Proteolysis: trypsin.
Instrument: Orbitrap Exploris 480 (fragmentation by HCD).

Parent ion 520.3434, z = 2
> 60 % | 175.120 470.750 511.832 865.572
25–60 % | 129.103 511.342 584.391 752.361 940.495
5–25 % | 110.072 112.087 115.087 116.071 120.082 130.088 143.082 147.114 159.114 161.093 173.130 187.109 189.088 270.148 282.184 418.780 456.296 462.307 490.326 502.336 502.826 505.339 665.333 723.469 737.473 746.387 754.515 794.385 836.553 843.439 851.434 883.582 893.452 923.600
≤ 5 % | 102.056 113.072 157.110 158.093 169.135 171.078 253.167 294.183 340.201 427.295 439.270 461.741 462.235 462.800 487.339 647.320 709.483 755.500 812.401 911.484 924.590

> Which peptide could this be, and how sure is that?
VSLRPALKR
Probability: 0.98
Could also be: none in contention

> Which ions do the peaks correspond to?
112.087 (R-17 immonium) | 157.110 (y1-18) | 158.093 (y1-17) | 159.114 (a2) | 175.120 (y1) | 187.109 (b2) | 282.184 (b3-18) | 418.780 (y7-17^2) | 427.295 (y7^2) | 439.270 (b4-17) | 456.296 (b4) | 487.339 (y4) | 511.342 (precursor-18^2) | 511.832 (precursor-17^2) | 584.391 (y5) | 723.469 (y6-17) | 737.473 (b7) | 836.553 (y7-17) | 865.572 (b8) | 923.600 (y8-17)

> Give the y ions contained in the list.
y1, y4, y5 and y7.

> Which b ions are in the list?
b2, b4, b7 and b8.

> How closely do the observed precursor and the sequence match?
We calculate m/z 520.3404, so the error is +5.8 ppm.